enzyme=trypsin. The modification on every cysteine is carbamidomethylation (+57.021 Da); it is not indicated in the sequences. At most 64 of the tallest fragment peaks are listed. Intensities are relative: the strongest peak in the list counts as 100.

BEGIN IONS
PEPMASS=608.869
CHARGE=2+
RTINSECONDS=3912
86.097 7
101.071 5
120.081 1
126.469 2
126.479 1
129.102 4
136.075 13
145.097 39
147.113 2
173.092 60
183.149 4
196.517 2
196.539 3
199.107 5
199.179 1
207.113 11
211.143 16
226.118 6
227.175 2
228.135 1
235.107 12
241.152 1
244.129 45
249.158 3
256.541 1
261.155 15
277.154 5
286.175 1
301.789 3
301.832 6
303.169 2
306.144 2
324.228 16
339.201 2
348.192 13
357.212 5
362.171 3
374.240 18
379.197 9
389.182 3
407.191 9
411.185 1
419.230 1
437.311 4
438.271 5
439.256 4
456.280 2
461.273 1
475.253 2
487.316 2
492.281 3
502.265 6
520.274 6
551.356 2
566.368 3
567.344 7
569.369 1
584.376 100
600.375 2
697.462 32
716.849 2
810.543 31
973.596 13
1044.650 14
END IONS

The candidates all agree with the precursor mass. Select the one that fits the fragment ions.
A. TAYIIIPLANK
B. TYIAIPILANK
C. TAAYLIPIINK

C

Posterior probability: 99%
Fragment assignments: 86.097 [immonium L/I], 129.102 [y1-H2O+], 136.075 [immonium Y], 145.097 [a2+], 147.113 [y1+], 173.092 [b2+], 183.149 [internal-IP-CO], 199.179 [internal-LI-CO], 207.113 [internal-AY-CO], 211.143 [internal-IP], 226.118 [b3-H2O+], 227.175 [internal-LI], 228.135 [internal-IN], 235.107 [internal-AY], 244.129 [b3+], 249.158 [internal-YL-CO], 261.155 [y2+], 277.154 [internal-YL], 306.144 [internal-AAY], 324.228 [internal-LIP], 348.192 [internal-AYL], 357.212 [y3-NH3+], 374.240 [y3+], 379.197 [a4+], 389.182 [b4-H2O+], 407.191 [b4+], 419.230 [internal-AAYL], 437.311 [internal-LIPI], 438.271 [internal-PIIN], 461.273 [internal-AYLI], 487.316 [y4+], 492.281 [a5+], 502.265 [b5-H2O+], 520.274 [b5+], 567.344 [y5-NH3+], 584.376 [y5+], 697.462 [y6+], 810.543 [y7+], 973.596 [y8+], 1044.650 [y9+]